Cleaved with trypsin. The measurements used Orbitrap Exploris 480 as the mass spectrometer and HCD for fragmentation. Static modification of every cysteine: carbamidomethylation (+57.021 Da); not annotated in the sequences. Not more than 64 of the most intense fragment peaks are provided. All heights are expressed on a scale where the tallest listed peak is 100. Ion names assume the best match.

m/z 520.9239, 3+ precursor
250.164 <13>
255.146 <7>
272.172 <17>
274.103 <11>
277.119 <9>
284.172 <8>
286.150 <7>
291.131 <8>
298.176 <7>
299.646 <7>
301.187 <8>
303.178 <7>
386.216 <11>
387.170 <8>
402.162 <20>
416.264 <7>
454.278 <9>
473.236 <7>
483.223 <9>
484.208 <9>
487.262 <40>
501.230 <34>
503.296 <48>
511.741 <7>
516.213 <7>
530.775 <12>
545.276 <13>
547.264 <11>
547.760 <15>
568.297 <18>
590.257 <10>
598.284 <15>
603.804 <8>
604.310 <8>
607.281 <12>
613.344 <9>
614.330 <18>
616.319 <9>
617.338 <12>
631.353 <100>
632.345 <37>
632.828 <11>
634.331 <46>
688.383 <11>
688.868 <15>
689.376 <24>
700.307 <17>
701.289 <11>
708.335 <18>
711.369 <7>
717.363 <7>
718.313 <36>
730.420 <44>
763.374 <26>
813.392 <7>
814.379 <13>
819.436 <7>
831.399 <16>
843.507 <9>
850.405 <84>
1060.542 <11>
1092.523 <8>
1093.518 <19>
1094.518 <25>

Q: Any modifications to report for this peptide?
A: No, none.

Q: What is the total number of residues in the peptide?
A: The peptide has 14 residues.

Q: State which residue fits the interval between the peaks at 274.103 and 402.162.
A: For a gap of 128.059, the match is glutamine (Q), with residue mass 128.059.

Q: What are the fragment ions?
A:
- y7, 850.41
- y5, 634.33
- y4, 487.26
- b5, 501.23
- y6, 763.37
- b4, 402.16
- y2, 272.17
- b6, 598.28
- y9++, 530.78
- y9, 1060.54
- y3, 386.22
- b3, 274.10
- b5-NH3, 484.21
- b5-H2O, 483.22
- y5-H2O, 616.32
- y2-NH3, 255.15
- a5, 473.24
- b7, 711.37
- int(PIS), 298.18

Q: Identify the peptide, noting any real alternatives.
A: SEGQVPISEFTNPR
Match confidence: 0.90
Runners-up: -
Likely co-fragmented peptide: QQFEGQIVQSLQR, charge 3, m/z 520.95; its peaks: y2 303.18, y3 416.26, y4 503.30, b5 590.26, y5 631.35, b6 718.31, y6 730.42, b7 831.40, y7 843.51